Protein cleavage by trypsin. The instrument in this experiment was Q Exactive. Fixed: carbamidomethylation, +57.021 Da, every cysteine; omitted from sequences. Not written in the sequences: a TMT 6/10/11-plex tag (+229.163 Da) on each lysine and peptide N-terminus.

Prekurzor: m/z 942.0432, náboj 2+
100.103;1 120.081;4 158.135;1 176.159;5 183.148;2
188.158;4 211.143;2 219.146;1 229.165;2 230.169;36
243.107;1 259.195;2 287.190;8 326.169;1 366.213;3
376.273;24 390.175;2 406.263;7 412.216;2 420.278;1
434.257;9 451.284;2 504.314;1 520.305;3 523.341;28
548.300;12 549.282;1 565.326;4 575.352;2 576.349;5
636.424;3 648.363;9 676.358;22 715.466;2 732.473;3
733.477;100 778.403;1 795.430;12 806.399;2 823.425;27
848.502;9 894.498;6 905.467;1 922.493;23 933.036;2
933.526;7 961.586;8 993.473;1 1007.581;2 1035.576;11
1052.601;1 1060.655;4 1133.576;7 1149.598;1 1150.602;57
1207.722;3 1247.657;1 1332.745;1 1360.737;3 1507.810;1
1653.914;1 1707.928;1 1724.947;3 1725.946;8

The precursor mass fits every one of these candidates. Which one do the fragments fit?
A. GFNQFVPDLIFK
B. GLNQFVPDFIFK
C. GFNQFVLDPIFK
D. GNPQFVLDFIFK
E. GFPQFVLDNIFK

C; GFNQFVLDPIFK.

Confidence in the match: 0.99
Annotated peaks: {"376.273": "y1 +K", "523.341": "y2 +F", "636.424": "y3 +I", "733.477": "y4 +P", "848.502": "y5 +D", "961.586": "y6 +L", "1060.655": "y7 +V", "1207.722": "y8 +F", "287.190": "b1 +G", "434.257": "b2 +F", "548.300": "b3 +N", "676.358": "b4 +Q", "823.425": "b5 +F", "922.493": "b6 +V", "1035.576": "b7 +L", "1150.602": "b8 +D", "1247.657": "b9 +P", "1360.737": "b10 +I", "1507.810": "b11 +F", "715.466": "y4-H2O", "806.399": "b5-NH3", "905.467": "b6-NH3", "1133.576": "b8-NH3", "259.195": "a1", "406.263": "a2", "520.305": "a3", "648.363": "a4", "795.430": "a5", "894.498": "a6", "1007.581": "a7", "1332.745": "a10", "933.036": "prec-H2O++", "933.526": "prec-NH3++", "183.148": "internal PI-CO", "211.143": "internal PI", "243.107": "internal NQ", "326.169": "internal LDP", "390.175": "internal FNQ", "120.081": "imm. F", "230.169": "tag ion"}